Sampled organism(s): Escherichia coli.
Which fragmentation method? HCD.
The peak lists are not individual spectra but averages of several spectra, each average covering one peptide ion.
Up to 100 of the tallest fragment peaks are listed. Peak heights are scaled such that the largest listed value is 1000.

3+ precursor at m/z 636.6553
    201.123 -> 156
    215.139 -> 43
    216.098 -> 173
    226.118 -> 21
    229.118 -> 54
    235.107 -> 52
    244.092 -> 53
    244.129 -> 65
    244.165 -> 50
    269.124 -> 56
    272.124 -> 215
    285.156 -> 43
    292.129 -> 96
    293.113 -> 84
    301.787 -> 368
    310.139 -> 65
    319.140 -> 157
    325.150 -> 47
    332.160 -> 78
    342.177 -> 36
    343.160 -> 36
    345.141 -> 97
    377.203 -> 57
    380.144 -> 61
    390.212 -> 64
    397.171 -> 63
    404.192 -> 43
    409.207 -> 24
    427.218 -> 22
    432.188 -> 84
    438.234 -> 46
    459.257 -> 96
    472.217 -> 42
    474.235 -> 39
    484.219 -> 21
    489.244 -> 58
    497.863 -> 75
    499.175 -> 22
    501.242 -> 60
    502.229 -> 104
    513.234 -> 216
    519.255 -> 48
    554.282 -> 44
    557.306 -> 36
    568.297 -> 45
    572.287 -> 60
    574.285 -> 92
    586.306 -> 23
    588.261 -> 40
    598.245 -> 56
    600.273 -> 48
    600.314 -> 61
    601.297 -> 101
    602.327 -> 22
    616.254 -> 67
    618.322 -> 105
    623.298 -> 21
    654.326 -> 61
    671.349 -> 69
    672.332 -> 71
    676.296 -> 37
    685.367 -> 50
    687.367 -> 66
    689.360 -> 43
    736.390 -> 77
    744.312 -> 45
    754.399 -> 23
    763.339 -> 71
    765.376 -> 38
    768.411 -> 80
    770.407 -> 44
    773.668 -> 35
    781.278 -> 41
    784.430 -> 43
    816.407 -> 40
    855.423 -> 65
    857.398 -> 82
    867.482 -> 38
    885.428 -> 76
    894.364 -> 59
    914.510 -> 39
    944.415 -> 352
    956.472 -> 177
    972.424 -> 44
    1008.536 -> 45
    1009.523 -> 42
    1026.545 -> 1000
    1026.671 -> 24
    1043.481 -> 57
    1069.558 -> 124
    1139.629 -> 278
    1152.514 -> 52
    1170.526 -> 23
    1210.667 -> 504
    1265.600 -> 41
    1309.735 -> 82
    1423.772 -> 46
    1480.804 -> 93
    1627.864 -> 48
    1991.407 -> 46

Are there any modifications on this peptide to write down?
Yes, it is modified: phosphorylation on T1.

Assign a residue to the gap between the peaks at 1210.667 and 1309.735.
The separation is 99.068, consistent with valine (V) at residue mass 99.068.

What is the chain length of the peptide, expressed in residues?
It contains 17 residues.

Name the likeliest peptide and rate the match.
{"T[Phospho]VFGNVALPLELDNTPK": 0.99}

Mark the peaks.
y2 = 244.165, int NVA = 285.156, int FGN = 319.140, int GNVA = 342.177, int LDN = 343.160, y4 = 459.257, b5-98 = 501.242, int PLELD = 568.297, y5 = 574.285, b6-98 = 600.314, b7-98 = 671.349, y6 = 687.367, b8-98 = 784.430, y7 = 816.407, y9-18 = 1008.536, y9-17 = 1009.523, y9 = 1026.545, y10 = 1139.629, y11 = 1210.667, y12 = 1309.735, y13 = 1423.772, y14 = 1480.804, y15 = 1627.864

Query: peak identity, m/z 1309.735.
The annotation at m/z 1309.735 is y12, which stands for the last 12 residues (VALPLELDNTPK), charge 1+.